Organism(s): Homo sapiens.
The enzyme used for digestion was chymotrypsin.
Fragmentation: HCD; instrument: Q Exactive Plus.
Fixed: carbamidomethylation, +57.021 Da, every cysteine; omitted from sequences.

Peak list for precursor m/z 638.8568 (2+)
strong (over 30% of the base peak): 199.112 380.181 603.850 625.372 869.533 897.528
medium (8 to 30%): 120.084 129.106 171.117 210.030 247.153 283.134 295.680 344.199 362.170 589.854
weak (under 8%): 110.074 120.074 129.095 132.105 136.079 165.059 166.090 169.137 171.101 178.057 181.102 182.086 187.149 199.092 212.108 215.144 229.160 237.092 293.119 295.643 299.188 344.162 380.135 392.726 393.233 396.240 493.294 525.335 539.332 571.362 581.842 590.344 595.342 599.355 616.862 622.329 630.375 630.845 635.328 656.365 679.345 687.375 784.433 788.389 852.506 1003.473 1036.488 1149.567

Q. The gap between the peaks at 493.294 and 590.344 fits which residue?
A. Spacing 97.050 -> proline (P), residue mass 97.053.

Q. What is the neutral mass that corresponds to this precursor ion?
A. 1275.699 Da; that is (m/z − 1.00728) times 2.

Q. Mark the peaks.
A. Y immonium = 136.08, y(1)+ = 182.09, y(2)+ = 283.13, b(6)++ = 295.68, b(3)+ = 299.19, b(7)++ = 344.20, y(3)-H2O+ = 362.17, y(3)+ = 380.18, b(8)++ = 392.73, b(4)+ = 396.24, b(5)+ = 493.29, b(6)+ = 590.34, internal-PPPPPI = 599.36, y(6)+ = 687.38, b(8)+ = 784.43, b(9)+ = 897.53

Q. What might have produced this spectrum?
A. RAAPPPPPIPTY
Match confidence: 99%

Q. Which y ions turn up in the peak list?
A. y1, y2, y3 and y6.

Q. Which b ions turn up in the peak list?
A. b3, b4, b5, b6, b7, b8 and b9.

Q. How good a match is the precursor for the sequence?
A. The error is +1.2 ppm relative to the theoretical m/z of 638.8561.

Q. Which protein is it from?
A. RNA binding protein fox-1 homolog 3 (RBFOX3, A6NFN3), residues 239 to 250.